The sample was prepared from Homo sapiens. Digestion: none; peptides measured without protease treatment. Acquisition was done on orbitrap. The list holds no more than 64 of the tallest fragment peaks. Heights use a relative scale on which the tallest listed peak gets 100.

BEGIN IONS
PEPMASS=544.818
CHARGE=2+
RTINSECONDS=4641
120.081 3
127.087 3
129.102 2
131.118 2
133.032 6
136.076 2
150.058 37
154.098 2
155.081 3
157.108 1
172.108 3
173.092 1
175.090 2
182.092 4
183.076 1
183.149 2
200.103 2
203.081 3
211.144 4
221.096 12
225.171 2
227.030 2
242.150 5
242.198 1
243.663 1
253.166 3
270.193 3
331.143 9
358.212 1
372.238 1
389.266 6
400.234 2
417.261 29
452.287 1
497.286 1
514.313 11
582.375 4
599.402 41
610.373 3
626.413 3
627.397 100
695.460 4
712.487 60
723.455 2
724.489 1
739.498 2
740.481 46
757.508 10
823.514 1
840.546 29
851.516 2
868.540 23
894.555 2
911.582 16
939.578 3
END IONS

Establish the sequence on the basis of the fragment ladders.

From precursor m/z 544.818 and charge 2+, the neutral mass comes to 1087.621 Da.

For the b series, read from the N-terminus and start from a proton (1.007):
b2 270.193: +269.186 = a gap, perhaps L/I + R
b3 417.261: +147.068 = F
b4 514.313: +97.052 = P
b5 627.397: +113.084 = L/I
b6 740.481: +113.084 = L/I
b7 868.540: +128.059 = Q
b8 939.578: +71.038 = A
Remaining mass between the last b ion and MH+ - H2O: 131.04 = M

The steps fix [269.186]FPLLQAM, where a mass stands for residues that they leave open. Leu and Ile weigh the same, so both are written L.

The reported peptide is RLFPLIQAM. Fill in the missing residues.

- RL: calculated 269.185, observed 269.186
Total: 1087.621 Da calculated, 1087.621 Da from the precursor.

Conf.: 99%
Labelled peaks: 150.058: y1, 221.096: y2, 270.193: b2, 417.261: b3, 514.313: b4, 627.397: b5, 740.481: b6, 868.540: b7, 939.578: b8, 331.143: y3-18, 253.166: b2-17, 400.234: b3-17, 497.286: b4-17, 610.373: b5-17, 723.455: b6-17, 851.516: b7-17, 242.198: a2, 389.266: a3, 599.402: a5, 712.487: a6, 840.546: a7, 911.582: a8, 172.108: internal QA-28, 183.149: internal PL-28, 200.103: internal QA, 211.144: internal PL, 242.150: internal IQ, 358.212: internal LFP, 452.287: internal PLIQ, 120.081: imm. F